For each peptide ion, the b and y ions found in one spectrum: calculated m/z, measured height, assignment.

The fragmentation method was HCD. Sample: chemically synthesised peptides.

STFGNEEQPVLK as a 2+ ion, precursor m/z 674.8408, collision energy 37
147.1128 (180) y1
189.0870 (170) b2
260.1969 (350) y2
359.2653 (50) y3
393.1768 (30) b4
456.3181 (1000) y4
584.3766 (80) y5
636.2624 (10) b6
713.4192 (170) y6
842.4618 (120) y7
956.5048 (100) y8
1013.5262 (300) y9
1160.5946 (70) y10

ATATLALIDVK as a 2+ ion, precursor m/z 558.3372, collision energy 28
147.1128 (100) y1
173.0921 (620) b2
244.1292 (40) b3
246.1812 (310) y2
345.1768 (230) b4
361.2082 (230) y3
386.2524 (60) y7^2
436.7762 (50) y8^2
458.2609 (80) b5
472.2948 (40) y9^2
474.2922 (230) y4
522.8186 (30) y10^2
529.2980 (50) b6
587.3763 (360) y5
642.3821 (40) b7
658.4134 (1000) y6
771.4974 (550) y7
872.5452 (550) y8
943.5823 (660) y9
1044.6299 (20) y10

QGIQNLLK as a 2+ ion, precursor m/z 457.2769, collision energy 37
147.1128 (1000) y1
186.0873 (140) b2
260.1969 (680) y2
299.1714 (230) b3
373.2809 (220) y3
427.2299 (30) b4
487.3239 (410) y4
541.2729 (40) b5
615.3824 (370) y5
728.4665 (80) y6
767.4410 (20) b7
785.4880 (110) y7

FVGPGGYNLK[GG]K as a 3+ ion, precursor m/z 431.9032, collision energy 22
147.1128 (50) y1
247.1441 (200) b2
304.1656 (40) b3
308.6925 (20) y4^2
389.2507 (80) y2
418.7349 (10) y6^2
447.2456 (20) y7^2
495.7720 (380) y8^2
502.3347 (70) y3
515.2612 (110) b6
524.2827 (1000) y9^2
573.8170 (70) y10^2
616.3777 (120) y4
678.3246 (30) b7
779.4410 (30) y5
792.3675 (20) b8
836.4625 (40) y6
893.4839 (90) y7

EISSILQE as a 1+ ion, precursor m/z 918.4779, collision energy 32
243.1339 (1000) b2
276.1190 (590) y2
330.1660 (308) b3
389.2031 (487) y3
417.1980 (872) b4
502.2871 (461) y4
530.2820 (487) b5